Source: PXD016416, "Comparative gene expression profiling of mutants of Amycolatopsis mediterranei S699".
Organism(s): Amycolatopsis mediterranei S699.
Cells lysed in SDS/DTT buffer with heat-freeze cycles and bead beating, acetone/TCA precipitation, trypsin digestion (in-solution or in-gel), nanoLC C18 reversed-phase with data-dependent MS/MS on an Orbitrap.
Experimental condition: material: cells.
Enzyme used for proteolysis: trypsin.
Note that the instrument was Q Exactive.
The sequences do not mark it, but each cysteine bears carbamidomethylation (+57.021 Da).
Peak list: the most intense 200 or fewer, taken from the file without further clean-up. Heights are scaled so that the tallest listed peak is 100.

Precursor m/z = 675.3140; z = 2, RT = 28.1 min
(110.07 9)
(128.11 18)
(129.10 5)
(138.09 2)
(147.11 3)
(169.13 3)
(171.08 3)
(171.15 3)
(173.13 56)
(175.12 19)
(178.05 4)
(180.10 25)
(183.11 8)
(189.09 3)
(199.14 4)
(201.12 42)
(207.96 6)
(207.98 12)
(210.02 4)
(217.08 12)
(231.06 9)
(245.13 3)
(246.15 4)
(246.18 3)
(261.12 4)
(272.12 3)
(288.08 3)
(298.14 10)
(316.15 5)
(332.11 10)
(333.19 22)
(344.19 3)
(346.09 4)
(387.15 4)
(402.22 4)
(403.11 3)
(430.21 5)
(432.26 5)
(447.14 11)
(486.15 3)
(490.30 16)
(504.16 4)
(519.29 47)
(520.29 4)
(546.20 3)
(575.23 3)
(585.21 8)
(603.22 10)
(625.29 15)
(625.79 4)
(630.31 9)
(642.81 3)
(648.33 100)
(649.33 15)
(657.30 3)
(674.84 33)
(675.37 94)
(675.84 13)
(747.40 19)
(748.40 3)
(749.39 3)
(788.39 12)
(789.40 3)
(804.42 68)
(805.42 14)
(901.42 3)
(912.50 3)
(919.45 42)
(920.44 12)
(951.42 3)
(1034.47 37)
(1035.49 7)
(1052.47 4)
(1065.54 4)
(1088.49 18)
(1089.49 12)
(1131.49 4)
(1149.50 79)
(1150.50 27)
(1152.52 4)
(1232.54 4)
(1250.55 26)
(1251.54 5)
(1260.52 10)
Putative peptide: VTDDDGVESVSAR
Match confidence: near certain, 99%
Runners-up: n/a
Modified residues: none
Elemental formula: C53H88N16O25
Calculated monoisotopic mass: 1348.6107 Da
Explained intensity: 63%
Source protein: Homoserine dehydrogenase (RAM_40040, A0A9R0P565)
Location: 263-275
Species: Amycolatopsis mediterranei
Measured neutral mass: 1348.613 Da
Assignments: 173.13 a2+; 175.12 y1+; 183.11 b2-H2O+; 189.09 TD-CO internal; 201.12 b2+; 217.08 TD internal; 231.06 DD internal; 246.15 y2+; 272.12 DGV internal; 288.08 DDG internal; 298.14 b3-H2O+; 316.15 b3+; 332.11 TDD internal; 333.19 y3+; 346.09 DDD internal; 387.15 DDGV internal; 403.11 DDDG internal; 432.26 y4+; 447.14 TDDD internal; 519.29 y5+; 520.29 y5+ isotope; 546.20 b5+; 585.21 b6-H2O+; 603.22 b6+; 630.31 y6-H2O+; 648.33 y6+; 747.40 y7+; 748.40 y7+ isotope; 804.42 y8+; 805.42 y8+ isotope; 919.45 y9+; 1034.47 y10+; 1131.49 y11-H2O+; 1149.50 y11+; 1150.50 y11+ isotope; 1232.54 y12-H2O+; 1250.55 y12+; 1251.54 y12+ isotope